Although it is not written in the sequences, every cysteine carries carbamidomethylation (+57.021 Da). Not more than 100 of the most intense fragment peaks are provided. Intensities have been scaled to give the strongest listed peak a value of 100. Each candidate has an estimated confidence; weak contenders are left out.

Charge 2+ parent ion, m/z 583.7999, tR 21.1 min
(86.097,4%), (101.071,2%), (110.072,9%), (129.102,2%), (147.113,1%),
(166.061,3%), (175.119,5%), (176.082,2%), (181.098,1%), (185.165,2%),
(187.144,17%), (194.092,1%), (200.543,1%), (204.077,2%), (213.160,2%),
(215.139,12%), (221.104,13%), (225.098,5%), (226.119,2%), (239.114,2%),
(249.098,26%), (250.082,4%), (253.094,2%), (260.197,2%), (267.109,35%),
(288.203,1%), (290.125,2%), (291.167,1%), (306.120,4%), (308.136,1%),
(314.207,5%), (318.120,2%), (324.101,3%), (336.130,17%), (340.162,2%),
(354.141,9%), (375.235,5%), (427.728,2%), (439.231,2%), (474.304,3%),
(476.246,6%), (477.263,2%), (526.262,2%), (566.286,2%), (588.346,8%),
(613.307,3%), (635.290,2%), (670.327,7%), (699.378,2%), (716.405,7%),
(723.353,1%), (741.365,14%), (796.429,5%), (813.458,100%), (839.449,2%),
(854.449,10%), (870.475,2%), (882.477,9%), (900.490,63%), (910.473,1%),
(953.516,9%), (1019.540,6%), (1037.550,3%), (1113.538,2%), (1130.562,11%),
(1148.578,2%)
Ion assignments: {"y1 +R": 175.119, "y2 +L": 288.203, "y3 +S": 375.235, "y4 +V": 474.304, "y5 +N": 588.346, "y6 +Q": 716.405, "y7 +P": 813.458, "y8 +S": 900.490, "y9 +H": 1037.550, "b2 +EH": 267.109, "b3 +S": 354.141, "y6-NH3": 699.378, "y7-NH3": 796.429, "y8-H2O": 882.477, "y9-H2O": 1019.540, "b2-H2O": 249.098, "b3-H2O": 336.130, "a2": 239.114, "HS internal": 225.098, "PQ internal": 226.119, "PQN internal": 340.162, "PQNV internal": 439.231, "PQNVS internal": 526.262, "imm. L/I": 86.097, "imm. Q": 101.071, "imm. H": 110.072}
Shortlist:
1. EHSPQNVSLR (99%)
Modifications: none
Chemical formula: C48H79N17O17
Calculated mass: 1165.5840 Da
Mass error: +1.1 ppm
Matched intensity: 67%
Bonds covered: 9 of 9
Neutral mass: 1165.585 Da
Probably co-isolated: TIVIAGHGQSGK, charge 2, m/z 584.33; its peaks: y1 147.113, b2 215.139, y3 291.167, b3 314.207, y5 476.246, y6 613.307, y7 670.327, y8 741.365, y9 854.449, y10 953.516

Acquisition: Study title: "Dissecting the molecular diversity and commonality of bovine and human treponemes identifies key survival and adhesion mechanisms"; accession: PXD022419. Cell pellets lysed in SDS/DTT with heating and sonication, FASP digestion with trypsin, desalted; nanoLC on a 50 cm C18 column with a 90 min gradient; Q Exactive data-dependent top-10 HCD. Conditions of this sample: organism: Treponema phagedenis; material: cell pellet. Enzymatic digestion was performed using trypsin. Spectra from Q Exactive.